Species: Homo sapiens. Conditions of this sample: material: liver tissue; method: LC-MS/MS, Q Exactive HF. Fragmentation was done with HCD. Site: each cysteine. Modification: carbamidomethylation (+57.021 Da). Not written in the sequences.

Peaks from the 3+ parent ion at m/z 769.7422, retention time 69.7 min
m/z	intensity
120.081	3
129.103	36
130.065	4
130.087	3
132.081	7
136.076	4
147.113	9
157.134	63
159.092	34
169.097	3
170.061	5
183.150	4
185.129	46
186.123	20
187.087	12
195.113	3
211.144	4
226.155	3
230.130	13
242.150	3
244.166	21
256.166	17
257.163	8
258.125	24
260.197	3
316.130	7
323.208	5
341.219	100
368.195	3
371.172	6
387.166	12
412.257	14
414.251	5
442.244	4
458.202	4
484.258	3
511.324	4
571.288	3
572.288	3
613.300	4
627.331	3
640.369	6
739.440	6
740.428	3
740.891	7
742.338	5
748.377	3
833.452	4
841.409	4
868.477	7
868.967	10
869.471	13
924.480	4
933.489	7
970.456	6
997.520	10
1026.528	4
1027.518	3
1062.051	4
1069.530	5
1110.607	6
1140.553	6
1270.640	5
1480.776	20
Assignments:
147.113 y1 +K
244.166 y2 +P
341.219 y3 +P
412.257 y4 +A
511.324 y5 +V
640.369 y6 +E
739.440 y7 +V
868.477 y8 +E
997.520 y9 +E
1110.607 y10 +I
1270.640 y11 +C
1480.776 y13 +PL
740.891 y13++
833.452 y15++ +GK
868.967 y16++ +A
933.489 y17++ +E
1026.528 y18++ +W
1062.051 y19++ +A
185.129 b2 +AI
256.166 b3 +A
442.244 b4 +W
571.288 b5 +E
129.103 y1-H2O
130.087 y1-NH3
226.155 y2-H2O
323.208 y3-H2O
157.134 a2
414.251 a4
169.097 internal-AP
183.150 internal-PL-CO
186.123 internal-GK
195.113 internal-PP
211.144 internal-PL
230.130 internal-AW-CO
257.163 internal-AGK
258.125 internal-AW
316.130 internal-WE
371.172 internal-PLC
387.166 internal-AWE
458.202 internal-AWEA
484.258 internal-PLCI
613.300 internal-PLCIE
159.092 imm W
869.471 y16++ 13C
Candidate peptides:
  AIAWEAGKPLCIEEVEVAPPK: 0.99
Modified residues: only the fixed ones
Molecular formula: C105H167N25O31S
Monoisotopic mass: 2306.1981 Da
Explained intensity: 87%
Cleavages seen: 17 of 20
Source protein: All-trans-retinol dehydrogenase [NAD(+)] ADH4 (ADH4, P08319)
Location: 13-33
Protein's organism: Homo sapiens
Order not fixed by the main ion series: A1-I2, G7-K8, P9-L10